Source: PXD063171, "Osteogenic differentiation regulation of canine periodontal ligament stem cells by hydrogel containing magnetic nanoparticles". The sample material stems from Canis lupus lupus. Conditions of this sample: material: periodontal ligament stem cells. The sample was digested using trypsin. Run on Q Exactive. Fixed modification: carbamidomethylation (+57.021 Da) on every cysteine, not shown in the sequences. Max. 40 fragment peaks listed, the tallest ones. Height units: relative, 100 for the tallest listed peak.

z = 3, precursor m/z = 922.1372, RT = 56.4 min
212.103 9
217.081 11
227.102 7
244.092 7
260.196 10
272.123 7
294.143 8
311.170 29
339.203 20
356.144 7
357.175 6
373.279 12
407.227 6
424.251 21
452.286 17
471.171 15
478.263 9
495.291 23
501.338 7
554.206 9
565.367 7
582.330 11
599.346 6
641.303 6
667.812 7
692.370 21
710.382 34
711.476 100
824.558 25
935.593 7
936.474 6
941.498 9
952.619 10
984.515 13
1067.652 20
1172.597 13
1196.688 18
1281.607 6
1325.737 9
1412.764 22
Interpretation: NPVLASQPEEDTASEEDQLPLQLLK, probability 99%
Modifications: none
Precursor error: +3.0 ppm
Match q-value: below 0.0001
Organism: Canis lupus
Observed mass: 2763.390 Da
Order taken from the database: N1-P2, P8-E9, E10-T12, P20-L21, L24-K25
Ions assigned: 711.476 [y(6)], 710.382 [b(7)], 311.170 [b(3)], 824.558 [y(7)], 495.291 [b(5)], 1412.764 [y(12)], 424.251 [b(4)], 692.370 [b(7)-H2O], 1067.652 [y(9)], 339.203 [int. QLP], 1196.688 [y(10)], 452.286 [int. QLPL], 471.171 [int. PEED], 373.279 [y(3)], 582.330 [b(6)], 217.081 [int. DT], 952.619 [y(8)], 260.196 [y(2)], 212.103 [b(2)], 1325.737 [y(11)], 478.263 [b(5)-NH3], 294.143 [b(3)-NH3], 935.593 [y(8)-NH3], 356.144 [int. PEE], 565.367 [int. PLQLL], 227.102 [int. PE], 244.092 [int. DQ], 501.338 [y(4)], 357.175 [int. DQL], 936.474 [b(9)], 1281.607 [b(12)], 407.227 [b(4)-NH3]